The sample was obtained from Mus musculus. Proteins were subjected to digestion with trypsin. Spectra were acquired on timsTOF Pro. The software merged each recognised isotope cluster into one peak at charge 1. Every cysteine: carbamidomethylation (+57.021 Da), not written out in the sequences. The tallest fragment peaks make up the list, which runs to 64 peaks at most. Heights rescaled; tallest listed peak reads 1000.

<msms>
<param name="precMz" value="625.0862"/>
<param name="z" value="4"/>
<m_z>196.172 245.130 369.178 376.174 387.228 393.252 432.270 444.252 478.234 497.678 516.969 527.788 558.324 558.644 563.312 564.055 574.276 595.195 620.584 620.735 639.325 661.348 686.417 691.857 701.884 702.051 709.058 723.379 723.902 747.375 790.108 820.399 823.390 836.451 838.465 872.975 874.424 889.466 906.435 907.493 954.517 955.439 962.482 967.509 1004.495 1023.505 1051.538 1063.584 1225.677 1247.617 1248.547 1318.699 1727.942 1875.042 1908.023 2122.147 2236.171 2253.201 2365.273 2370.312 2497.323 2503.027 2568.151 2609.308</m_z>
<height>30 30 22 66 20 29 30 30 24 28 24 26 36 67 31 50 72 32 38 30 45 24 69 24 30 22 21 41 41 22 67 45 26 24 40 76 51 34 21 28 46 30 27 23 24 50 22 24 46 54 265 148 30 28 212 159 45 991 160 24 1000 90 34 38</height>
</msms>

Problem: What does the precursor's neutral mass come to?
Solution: The expression (m/z − 1.00728) × 4 evaluates to 2496.316 Da.

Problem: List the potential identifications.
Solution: MLMK[hydroxyisobutyryl]YAQVKPDGTYVKPLSNK - 90%

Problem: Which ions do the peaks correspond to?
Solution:
mz,ion
558.324,y5
686.417,y6
393.252,y7++
1318.699,y12
723.902,y13++
558.644,y15+++
872.975,y16++
1908.023,y17
954.517,y17++
2122.147,y18
2253.201,y19
564.055,y19++++
245.130,b2
376.174,b3
1051.538,b8
444.252,y4-NH3
1727.942,y16-NH3
2236.171,y19-NH3
620.584,parent-H2O++++
2497.323,parent